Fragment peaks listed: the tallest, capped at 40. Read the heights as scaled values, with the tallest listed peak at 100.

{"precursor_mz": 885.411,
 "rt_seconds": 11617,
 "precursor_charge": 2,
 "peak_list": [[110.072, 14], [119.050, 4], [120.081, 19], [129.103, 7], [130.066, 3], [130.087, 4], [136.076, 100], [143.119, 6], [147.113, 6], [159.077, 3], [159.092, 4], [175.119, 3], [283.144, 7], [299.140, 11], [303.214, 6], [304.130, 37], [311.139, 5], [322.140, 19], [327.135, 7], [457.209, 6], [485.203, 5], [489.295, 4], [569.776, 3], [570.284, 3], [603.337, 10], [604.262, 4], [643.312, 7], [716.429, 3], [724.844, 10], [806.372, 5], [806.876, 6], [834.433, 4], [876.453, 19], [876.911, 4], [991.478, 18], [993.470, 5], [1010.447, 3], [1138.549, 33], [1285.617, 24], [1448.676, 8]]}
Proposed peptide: GTYYFFDC(cam)LNWRK (prob. 99%)
PTMs: carbamidomethylation on C8 | Calculated mass: 1768.8032 Da | Bond coverage: 10 of 12 | Residues the ladder does not order: G1-T2, C8-L9
Peaks accounted for: 120.08 -> Imm-F, 129.10 -> y1-H2O, 130.09 -> y1-NH3, 136.08 -> Imm-Y, 147.11 -> y1, 159.08 -> b2, 159.09 -> Imm-W, 283.14 -> internal YF-CO, 299.14 -> internal YY-CO, 303.21 -> y2, 304.13 -> b3-H2O, 311.14 -> internal YF, 322.14 -> b3, 327.14 -> internal YY, 457.21 -> a4, 485.20 -> b4, 489.30 -> y3, 569.78 -> y8^2+, 603.34 -> y4, 643.31 -> y9^2+, 724.84 -> y10^2+, 806.37 -> y11^2+, 806.88 -> y11^2+ iso1, 876.45 -> y6, 991.48 -> y7, 1138.55 -> y8, 1285.62 -> y9, 1448.68 -> y10

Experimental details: Taxonomy: Homo sapiens. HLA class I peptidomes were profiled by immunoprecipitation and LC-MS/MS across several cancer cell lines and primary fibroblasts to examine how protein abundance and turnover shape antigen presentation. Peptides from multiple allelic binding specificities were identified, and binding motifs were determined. Sample conditions: material: cells; extract: HLA class I bound peptides (immunoprecipitation); fraction: SCX fraction 3. The data were collected using HCD fragmentation.